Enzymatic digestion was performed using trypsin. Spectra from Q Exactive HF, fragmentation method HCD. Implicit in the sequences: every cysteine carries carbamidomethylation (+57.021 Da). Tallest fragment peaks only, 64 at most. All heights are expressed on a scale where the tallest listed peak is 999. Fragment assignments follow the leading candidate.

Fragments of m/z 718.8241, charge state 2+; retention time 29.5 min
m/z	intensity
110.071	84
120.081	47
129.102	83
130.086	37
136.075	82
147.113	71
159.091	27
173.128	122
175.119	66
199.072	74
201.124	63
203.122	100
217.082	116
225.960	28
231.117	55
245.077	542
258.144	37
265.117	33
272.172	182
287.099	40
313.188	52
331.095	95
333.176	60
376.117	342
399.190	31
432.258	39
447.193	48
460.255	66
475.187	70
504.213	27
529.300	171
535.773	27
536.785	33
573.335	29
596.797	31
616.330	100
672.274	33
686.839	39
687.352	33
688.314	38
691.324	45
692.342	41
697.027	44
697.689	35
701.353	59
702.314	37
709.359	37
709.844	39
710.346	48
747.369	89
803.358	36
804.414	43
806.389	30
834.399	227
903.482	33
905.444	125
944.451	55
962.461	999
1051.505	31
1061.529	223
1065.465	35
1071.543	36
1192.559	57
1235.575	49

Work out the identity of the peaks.
* 129.102 = y1-H2O
* 130.086 = y1-NH3
* 147.113 = y1
* 203.122 = internal MV-CO
* 217.082 = a2
* 231.117 = internal MV
* 245.077 = b2
* 258.144 = y2-H2O
* 333.176 = y3
* 376.117 = b3
* 447.193 = a4
* 475.187 = b4
* 529.300 = y5
* 596.797 = y12++
* 616.330 = y6
* 672.274 = b7-H2O
* 747.369 = y7
* 834.399 = y8
* 905.444 = y9
* 944.451 = y10-H2O
* 962.461 = y10
* 1061.529 = y11
* 1192.559 = y12

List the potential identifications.
1) N(deam)EMVGASMSPVGEK, 98%

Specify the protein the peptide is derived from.
Ig-like domain-containing protein (A0A8D3AFN8), residues 399 to 412; it is shared, with other genes numbering 1.